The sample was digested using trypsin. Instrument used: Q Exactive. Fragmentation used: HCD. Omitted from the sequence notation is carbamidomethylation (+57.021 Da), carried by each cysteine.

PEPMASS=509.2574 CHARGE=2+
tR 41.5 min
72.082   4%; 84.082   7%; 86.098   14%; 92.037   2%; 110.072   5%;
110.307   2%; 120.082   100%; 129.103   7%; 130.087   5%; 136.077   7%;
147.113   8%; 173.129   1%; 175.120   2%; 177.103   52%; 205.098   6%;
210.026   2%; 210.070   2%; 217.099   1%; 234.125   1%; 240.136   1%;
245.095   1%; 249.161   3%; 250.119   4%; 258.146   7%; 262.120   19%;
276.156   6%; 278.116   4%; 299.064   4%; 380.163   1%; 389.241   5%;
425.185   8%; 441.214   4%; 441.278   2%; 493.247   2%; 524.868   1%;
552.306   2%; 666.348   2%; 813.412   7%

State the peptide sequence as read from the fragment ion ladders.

Neutral mass 1016.500 Da (precursor m/z 509.2574, 2+).

y ions, from the C-terminus, starting at water plus a proton (19.018):
y1 147.113: +128.095 = K
y2 276.156: +129.043 = E
y3 389.241: +113.085 = L/I
y4 552.306: +163.065 = Y
y5 666.348: +114.042 = N
y6 813.412: +147.064 = F
Delta (MH+ - last y): 204.10 = tentatively F + G, order unknown

That gives <gap 204.10>FNYLEK; these steps do not settle the rest. Any L could be I.

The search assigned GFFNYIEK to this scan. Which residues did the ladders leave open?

GF weighs 204.090, for the gap of 204.10.
Total: 1016.497 Da calculated, 1016.500 Da from the precursor.

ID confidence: almost certain
Assigned peaks: 147.113 y1 | 276.156 y2 | 389.241 y3 | 552.306 y4 | 666.348 y5 | 813.412 y6 | 205.098 b2 | 129.103 y1-H2O | 130.087 y1-NH3 | 258.146 y2-H2O | 177.103 a2 | 234.125 int(FN-CO) | 250.119 int(NY-CO) | 262.120 int(FN) | 278.116 int(NY) | 425.185 int(FNY) | 84.082 imm. K-NH3 | 86.098 imm. L/I | 120.082 imm. F | 136.077 imm. Y